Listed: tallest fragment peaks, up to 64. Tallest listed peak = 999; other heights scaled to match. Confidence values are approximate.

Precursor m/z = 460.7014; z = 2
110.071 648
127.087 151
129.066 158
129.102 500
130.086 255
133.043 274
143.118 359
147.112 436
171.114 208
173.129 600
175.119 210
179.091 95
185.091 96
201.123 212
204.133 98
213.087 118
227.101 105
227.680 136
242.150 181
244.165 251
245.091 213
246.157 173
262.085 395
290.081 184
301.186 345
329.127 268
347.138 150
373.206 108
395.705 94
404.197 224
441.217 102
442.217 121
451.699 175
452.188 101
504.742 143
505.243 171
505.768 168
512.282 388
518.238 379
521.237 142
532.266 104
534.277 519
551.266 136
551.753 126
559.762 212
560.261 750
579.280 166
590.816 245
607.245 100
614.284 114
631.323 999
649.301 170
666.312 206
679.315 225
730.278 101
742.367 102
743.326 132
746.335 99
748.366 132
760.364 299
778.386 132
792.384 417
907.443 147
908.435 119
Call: C(cam)ELNC(cam)PK
Confidence: very high, 99%
Formula: C36H61N11O13S2; Backbone bonds with an ion: 6 of 6; From protein: von Willebrand factor (VWF, P04275); Residues: 648-654; Taxon: Homo sapiens; Observed mass: 919.388 Da; Order not shown by the fragments: none
What each peak is:
110.071 648 unassigned
127.087 151 unassigned
129.066 158 unassigned
129.102 500 y1-H2O
130.086 255 y1-NH3
133.043 274 a1
143.118 359 unassigned
147.112 436 y1
171.114 208 unassigned
173.129 600 unassigned
175.119 210 unassigned
179.091 95 unassigned
185.091 96 unassigned
201.123 212 unassigned
204.133 98 unassigned
213.087 118 unassigned
227.101 105 unassigned
227.680 136 unassigned
242.150 181 unassigned
244.165 251 y2
245.091 213 unassigned
246.157 173 unassigned
262.085 395 a2
290.081 184 b2
301.186 345 unassigned
329.127 268 unassigned
347.138 150 unassigned
373.206 108 unassigned
395.705 94 unassigned
404.197 224 y3
441.217 102 unassigned
442.217 121 unassigned
451.699 175 prec-H2O++
452.188 101 prec-NH3++
504.742 143 unassigned
505.243 171 unassigned
505.768 168 unassigned
512.282 388 unassigned
518.238 379 y4
521.237 142 unassigned
532.266 104 unassigned
534.277 519 unassigned
551.266 136 unassigned
551.753 126 unassigned
559.762 212 unassigned
560.261 750 unassigned
579.280 166 unassigned
590.816 245 unassigned
607.245 100 unassigned
614.284 114 unassigned
631.323 999 y5
649.301 170 unassigned
666.312 206 unassigned
679.315 225 unassigned
730.278 101 unassigned
742.367 102 unassigned
743.326 132 unassigned
746.335 99 unassigned
748.366 132 unassigned
760.364 299 y6
778.386 132 unassigned
792.384 417 unassigned
907.443 147 unassigned
908.435 119 unassigned
Apparently also in the isolation window: AGIQTEEHPNPGK/3 at m/z 459.90, with 129.066 -> b2, 204.133 -> y2, 242.150 -> b3, 301.186 -> y3, 512.282 -> y5, 778.386 -> y7

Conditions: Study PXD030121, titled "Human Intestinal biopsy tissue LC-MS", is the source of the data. The material is from Homo sapiens. Recorded for this sample: material: colon biopsy tissue; clinical group: severe ulcerative colitis; treatment: none (no infliximab history). Enzyme: trypsin. The instrument was Orbitrap Exploris 480, and the fragmentation method was HCD.